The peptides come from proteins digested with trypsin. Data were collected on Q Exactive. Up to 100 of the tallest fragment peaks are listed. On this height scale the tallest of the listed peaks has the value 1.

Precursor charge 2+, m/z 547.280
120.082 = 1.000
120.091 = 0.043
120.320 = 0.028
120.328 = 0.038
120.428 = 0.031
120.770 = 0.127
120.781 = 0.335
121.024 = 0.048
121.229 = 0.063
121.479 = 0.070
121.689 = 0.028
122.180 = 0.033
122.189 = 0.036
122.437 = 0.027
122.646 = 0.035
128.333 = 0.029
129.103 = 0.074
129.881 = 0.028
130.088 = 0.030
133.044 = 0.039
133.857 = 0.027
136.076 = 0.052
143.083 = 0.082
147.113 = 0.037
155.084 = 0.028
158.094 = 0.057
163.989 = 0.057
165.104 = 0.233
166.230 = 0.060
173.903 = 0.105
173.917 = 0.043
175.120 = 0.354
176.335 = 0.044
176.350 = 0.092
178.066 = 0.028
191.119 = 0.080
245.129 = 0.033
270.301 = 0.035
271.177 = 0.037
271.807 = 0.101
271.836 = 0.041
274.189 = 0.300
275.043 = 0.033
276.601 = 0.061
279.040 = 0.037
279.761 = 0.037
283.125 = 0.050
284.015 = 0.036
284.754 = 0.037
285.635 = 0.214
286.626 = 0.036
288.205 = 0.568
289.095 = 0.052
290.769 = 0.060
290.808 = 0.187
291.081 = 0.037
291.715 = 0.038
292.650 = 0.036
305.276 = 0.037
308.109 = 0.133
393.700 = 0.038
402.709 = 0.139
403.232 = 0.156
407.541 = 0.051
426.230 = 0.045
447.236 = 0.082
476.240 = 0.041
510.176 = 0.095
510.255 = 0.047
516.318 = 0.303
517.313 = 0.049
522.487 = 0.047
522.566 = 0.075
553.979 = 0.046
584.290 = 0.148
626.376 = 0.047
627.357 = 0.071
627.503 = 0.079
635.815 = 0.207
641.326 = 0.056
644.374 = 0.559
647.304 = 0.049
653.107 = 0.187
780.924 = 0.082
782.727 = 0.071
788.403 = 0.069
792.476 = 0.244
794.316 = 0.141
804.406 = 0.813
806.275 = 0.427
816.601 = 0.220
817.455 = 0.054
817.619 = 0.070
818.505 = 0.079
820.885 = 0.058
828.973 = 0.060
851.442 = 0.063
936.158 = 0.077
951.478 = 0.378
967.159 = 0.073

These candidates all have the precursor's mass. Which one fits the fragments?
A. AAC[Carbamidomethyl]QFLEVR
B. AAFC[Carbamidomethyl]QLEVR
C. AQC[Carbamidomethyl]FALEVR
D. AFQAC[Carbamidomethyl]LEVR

Result: B, AAFC[Carbamidomethyl]QLEVR. The matched b and y ions number 7 for A, 10 for B, 4 for C and 4 for D.

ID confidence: firm, 99%
Ions assigned: y1+ 175.120, y2+ 274.189, y3+ 403.232, y4+ 516.318, y5+ 644.374, y6+ 804.406, y6++ 402.709, y7+ 951.478, y7++ 476.240, b2+ 143.083, y1-NH3+ 158.094, y5-NH3+ 627.357, y6-H2O++ 393.700, imm F 120.082, imm C(cam) 133.044